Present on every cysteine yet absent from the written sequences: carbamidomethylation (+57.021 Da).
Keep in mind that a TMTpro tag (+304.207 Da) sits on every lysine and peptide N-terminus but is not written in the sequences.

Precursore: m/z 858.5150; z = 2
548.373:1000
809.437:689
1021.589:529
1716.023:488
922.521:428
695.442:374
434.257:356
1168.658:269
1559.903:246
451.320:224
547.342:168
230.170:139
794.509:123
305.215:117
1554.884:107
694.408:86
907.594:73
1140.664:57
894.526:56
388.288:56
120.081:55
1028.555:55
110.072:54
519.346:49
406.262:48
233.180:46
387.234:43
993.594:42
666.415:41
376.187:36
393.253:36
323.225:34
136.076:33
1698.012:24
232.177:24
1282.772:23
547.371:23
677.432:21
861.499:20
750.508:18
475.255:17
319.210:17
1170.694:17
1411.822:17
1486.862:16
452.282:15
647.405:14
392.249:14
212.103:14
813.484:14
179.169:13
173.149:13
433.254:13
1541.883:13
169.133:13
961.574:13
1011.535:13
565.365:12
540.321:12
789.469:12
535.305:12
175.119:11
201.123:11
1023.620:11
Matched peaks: 120.081 (F immonium), 305.215 (cleaved tag), 376.187 (internal-IFD), 406.262 (a1), 434.257 (b1), 451.320 (y1), 475.255 (internal-FDIV), 519.346 (a2), 547.342 (b2), 548.373 (y2), 666.415 (a3), 677.432 (y3-18), 694.408 (b3), 695.442 (y3), 794.509 (y4), 809.437 (b4), 894.526 (a5), 907.594 (y5), 922.521 (b5), 993.594 (a6), 1021.589 (b6), 1140.664 (a7), 1168.658 (b7), 1282.772 (y8), 1716.023 (precursor)
Top candidate: EIFDIVFPK, 99%
PTMs: only the fixed ones; Molecular formula: C71[13C]14H132N12[15N]4O20; Monoisotopic mass: 1715.0155 Da; Precursor error: -0.0 ppm; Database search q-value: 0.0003; Protein: Lon protease homolog, mitochondrial (LONP1, A0A9F2QZN8); Taxon: Python bivittatus; Measured neutral mass: 1715.015 Da

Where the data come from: The biological source of the sample is Python bivittatus. The study asks how post-prandial cardiac hypertrophy in Burmese pythons regresses during fasting after a meal. Python ventricular tissue from several feeding timepoints (2 pythons per timepoint, 2 preparations per ventricle) was profiled by TMT-based proteomics alongside transcriptomics, and FoxO1 function was tested in cultured cardiomyocytes treated with post-fed python plasma. Recorded for this sample: material: heart ventricle tissue; mixed: pooled feeding timepoints (TMT multiplex). Digestion was done with trypsin. Mass spectrometer: Q Exactive HF-X. Where isotope peaks gave a fragment's charge, it was converted to its singly charged m/z.